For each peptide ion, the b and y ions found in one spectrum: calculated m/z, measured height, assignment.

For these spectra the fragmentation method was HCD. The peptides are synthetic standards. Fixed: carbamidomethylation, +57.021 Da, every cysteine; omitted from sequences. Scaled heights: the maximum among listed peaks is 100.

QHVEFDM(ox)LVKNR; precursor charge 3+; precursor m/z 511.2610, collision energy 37
175.119 [23] y1
258.666 [9] y4 2+
266.125 [9] b2
289.162 [29] y2
315.208 [7] y5 2+
365.193 [6] b3
378.669 [1] b6 2+
388.726 [14] y6 2+
417.257 [100] y3
446.239 [8] y7 2+
494.236 [1] b4
516.325 [100] y4
519.774 [11] y8 2+
584.295 [10] y9 2+
629.409 [45] y5
633.829 [8] y10 2+
641.304 [1] b5
756.331 [5] b6
776.445 [5] y6
891.472 [7] y7
903.367 [1] b7
1038.540 [3] y8
1167.583 [1] y9

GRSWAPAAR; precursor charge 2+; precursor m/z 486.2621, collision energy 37
175.119 [100] y1
207.627 [6] y4 2+
214.130 [22] b2
246.156 [9] y2
279.643 [3] b5 2+
301.162 [9] b3
317.193 [6] y3
328.169 [14] b6 2+
363.688 [6] b7 2+
414.246 [74] y4
457.751 [4] y8 2+
485.283 [55] y5
487.241 [9] b4
558.278 [57] b5
671.362 [38] y6
726.368 [34] b7
758.394 [66] y7
797.405 [17] b8

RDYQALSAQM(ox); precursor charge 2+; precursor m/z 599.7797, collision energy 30
166.053 [100] y1
294.112 [43] y2
317.651 [3] b5 2+
365.149 [21] y3
374.193 [3] b6 2+
417.709 [8] b7 2+
452.181 [17] y4
453.227 [3] b8 2+
517.257 [2] b9 2+
565.265 [8] y5
634.294 [38] b5
747.378 [61] b6
834.410 [53] b7
905.448 [64] b8
1033.506 [62] b9

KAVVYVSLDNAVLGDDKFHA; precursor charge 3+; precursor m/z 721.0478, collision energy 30
200.139 [10] b2
227.114 [30] y2
299.208 [21] b3
309.156 [3] y5 2+
366.669 [3] y6 2+
374.182 [16] y3
395.180 [16] y7 2+
398.276 [35] b4
430.766 [1] b8 2+
451.722 [38] y8 2+
488.279 [6] b9 2+
501.256 [16] y9 2+
502.277 [12] y4
536.775 [5] y10 2+
545.301 [24] b10 2+
561.340 [23] b5
580.819 [60] b11 2+
593.796 [4] y11 2+
617.304 [14] y5
630.353 [2] b12 2+
651.310 [4] y12 2+
660.408 [34] b6
707.852 [3] y13 2+
732.331 [12] y6
747.440 [14] b7
751.368 [11] y14 2+
789.353 [97] y7
800.902 [8] y15 2+
860.524 [11] b8
882.434 [12] y16 2+
902.437 [100] y8
931.968 [10] y17 2+
968.015 [2] b18 2+
975.551 [26] b9
981.502 [5] y18 2+
1001.505 [25] y9
1017.021 [3] y19 2+
1072.542 [7] y10
1089.594 [15] b10
1160.631 [38] b11
1186.585 [4] y11
1259.699 [9] b12
1301.612 [4] y12

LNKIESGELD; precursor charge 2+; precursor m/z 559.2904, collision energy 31
134.045 [32] y1
228.134 [17] b2
247.129 [73] y2
356.229 [9] b3
371.708 [3] b7 2+
376.171 [2] y3
433.193 [2] y4
436.230 [17] b8 2+
469.313 [20] b4
492.772 [4] b9 2+
520.225 [7] y5
598.356 [20] b5
649.268 [3] y6
685.388 [7] b6
742.409 [10] b7
762.352 [4] y7
871.452 [100] b8
890.447 [23] y8
984.536 [5] b9
1004.490 [15] y9

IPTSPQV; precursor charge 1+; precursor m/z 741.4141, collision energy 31
211.144 [9] b2
246.145 [10] y2
312.192 [5] b3
343.198 [100] y3
399.224 [16] b4
430.230 [17] y4
624.335 [8] b6
628.330 [19] y6

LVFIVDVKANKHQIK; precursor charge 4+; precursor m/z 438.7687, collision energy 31
147.113 [14] y1
213.160 [28] b2
260.197 [12] y2
263.161 [4] y4 2+
355.889 [8] y9 3+
360.228 [7] b3
388.255 [6] y3
419.748 [7] y7 2+
427.254 [6] y11 3+
464.949 [3] y12 3+
483.796 [21] y8 2+
513.972 [2] y13 3+
525.314 [15] y4
533.330 [39] y9 2+
590.844 [34] y10 2+
640.378 [100] y11 2+
653.409 [2] y5
696.920 [26] y12 2+
767.452 [6] y6
770.454 [5] y13 2+
838.489 [14] y7
966.584 [6] y8
1065.653 [1] y9
1180.680 [2] y10